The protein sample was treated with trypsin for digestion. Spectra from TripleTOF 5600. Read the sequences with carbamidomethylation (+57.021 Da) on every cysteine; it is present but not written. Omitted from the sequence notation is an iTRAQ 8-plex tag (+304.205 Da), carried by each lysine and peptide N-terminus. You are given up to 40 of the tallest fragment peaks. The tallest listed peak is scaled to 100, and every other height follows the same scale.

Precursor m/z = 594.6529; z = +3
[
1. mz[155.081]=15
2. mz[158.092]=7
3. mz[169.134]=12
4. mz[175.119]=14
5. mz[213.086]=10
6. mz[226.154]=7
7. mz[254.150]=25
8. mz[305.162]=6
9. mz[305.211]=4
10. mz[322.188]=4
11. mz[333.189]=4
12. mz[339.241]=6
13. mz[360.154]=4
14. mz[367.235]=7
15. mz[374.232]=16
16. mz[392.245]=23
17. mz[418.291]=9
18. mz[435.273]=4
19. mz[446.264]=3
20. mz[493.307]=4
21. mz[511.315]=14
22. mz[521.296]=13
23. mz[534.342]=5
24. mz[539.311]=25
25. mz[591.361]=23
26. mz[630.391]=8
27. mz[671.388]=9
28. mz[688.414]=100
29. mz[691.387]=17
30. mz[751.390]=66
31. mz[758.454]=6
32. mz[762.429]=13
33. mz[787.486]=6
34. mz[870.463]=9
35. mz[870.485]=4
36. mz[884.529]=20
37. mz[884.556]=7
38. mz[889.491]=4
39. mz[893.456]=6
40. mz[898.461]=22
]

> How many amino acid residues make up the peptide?
14 residues.

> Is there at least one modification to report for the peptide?
Nope.

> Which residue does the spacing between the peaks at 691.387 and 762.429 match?
It works out to 71.042, which fits alanine (A) (residue mass 71.037).

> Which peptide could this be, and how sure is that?
ISADAMMQALLGTR
Est. probability: 99%
Competing matches: none

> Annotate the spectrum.
y1-NH3 = 158.092, y1 = 175.119, intact tag = 305.211, y3 = 333.189, b1 = 418.291, y4 = 446.264, y6 = 630.391, b4 = 691.387, y7 = 758.454, b5 = 762.429, y8 = 889.491, b6 = 893.456

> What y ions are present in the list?
y1, y3, y4, y6, y7 and y8.